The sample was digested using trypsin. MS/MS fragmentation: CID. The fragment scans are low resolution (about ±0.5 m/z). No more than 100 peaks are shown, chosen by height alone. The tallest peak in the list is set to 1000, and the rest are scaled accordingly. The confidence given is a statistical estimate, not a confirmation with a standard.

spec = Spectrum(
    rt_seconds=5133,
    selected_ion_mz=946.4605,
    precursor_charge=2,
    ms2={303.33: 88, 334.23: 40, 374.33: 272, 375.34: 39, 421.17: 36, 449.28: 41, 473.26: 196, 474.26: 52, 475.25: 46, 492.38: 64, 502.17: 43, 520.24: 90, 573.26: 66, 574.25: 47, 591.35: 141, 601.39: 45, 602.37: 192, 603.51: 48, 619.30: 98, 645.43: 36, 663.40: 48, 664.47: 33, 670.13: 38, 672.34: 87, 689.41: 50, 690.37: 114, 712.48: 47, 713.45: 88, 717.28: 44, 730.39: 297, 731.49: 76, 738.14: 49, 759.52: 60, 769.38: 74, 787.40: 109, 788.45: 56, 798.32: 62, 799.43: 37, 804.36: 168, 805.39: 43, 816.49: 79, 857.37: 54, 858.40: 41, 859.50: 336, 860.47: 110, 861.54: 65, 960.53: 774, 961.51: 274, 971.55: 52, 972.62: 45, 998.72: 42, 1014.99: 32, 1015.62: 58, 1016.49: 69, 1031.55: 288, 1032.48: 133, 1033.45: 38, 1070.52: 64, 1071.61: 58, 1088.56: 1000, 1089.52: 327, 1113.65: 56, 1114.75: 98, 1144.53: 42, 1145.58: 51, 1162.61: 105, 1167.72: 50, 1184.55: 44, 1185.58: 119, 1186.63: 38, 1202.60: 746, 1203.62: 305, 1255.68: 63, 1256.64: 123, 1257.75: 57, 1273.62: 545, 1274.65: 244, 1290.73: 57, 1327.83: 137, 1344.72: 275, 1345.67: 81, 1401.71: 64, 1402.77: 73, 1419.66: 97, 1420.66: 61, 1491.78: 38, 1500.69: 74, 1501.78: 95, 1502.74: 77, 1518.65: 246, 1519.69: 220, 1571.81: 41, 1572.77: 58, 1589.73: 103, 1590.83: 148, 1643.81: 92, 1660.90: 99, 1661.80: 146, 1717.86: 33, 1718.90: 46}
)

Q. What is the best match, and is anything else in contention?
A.
1. VVSDFAANGATEQEVAAGR | 99%

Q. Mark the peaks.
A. y3 +AGR 303.33, y4 +A 374.33, y5 +V 473.26, y6 +E 602.37, y7 +Q 730.39, y8 +E 859.50, y9 +T 960.53, y10 +A 1031.55, y11 +G 1088.56, y12 +N 1202.60, y13 +A 1273.62, y14 +A 1344.72, y15 +F 1491.78, b6 619.30, b7 +A 690.37, b8 +N 804.36, b12 1162.61, b13 +Q 1290.73, b14 +E 1419.66, b15 +V 1518.65, b16 +A 1589.73, b17 +A 1660.90, b18 +G 1717.86, y7-H2O 712.48, y7-NH3 713.45, y11-H2O 1070.52, y12-H2O 1184.55, y12-NH3 1185.58, y13-H2O 1255.68, y13-NH3 1256.64, b6-H2O 601.39, b7-H2O 672.34, b8-NH3 787.40, b11-H2O 1015.62, b11-NH3 1016.49, b12-H2O 1144.53, b12-NH3 1145.58, b14-H2O 1401.71, b15-H2O 1500.69, b15-NH3 1501.78, b16-H2O 1571.81, b16-NH3 1572.77, b17-NH3 1643.81, a5 520.24, a6 591.35, y4 isotope 375.34, y5 isotope 474.26, y6 isotope 603.51, y7 isotope 731.49, b8-NH3 isotope 788.45, b8 isotope 805.39, y8 isotope 860.47, y9 isotope 961.51, y10 isotope 1032.48, y11 isotope 1089.52, y12-NH3 isotope 1186.63, y12 isotope 1203.62, y13-NH3 isotope 1257.75, y13 isotope 1274.65, y14 isotope 1345.67, b14 isotope 1420.66, b15-NH3 isotope 1502.74, b15 isotope 1519.69

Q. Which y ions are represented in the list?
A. y3, y4, y5, y6, y7, y8, y9, y10, y11, y12, y13, y14 and y15.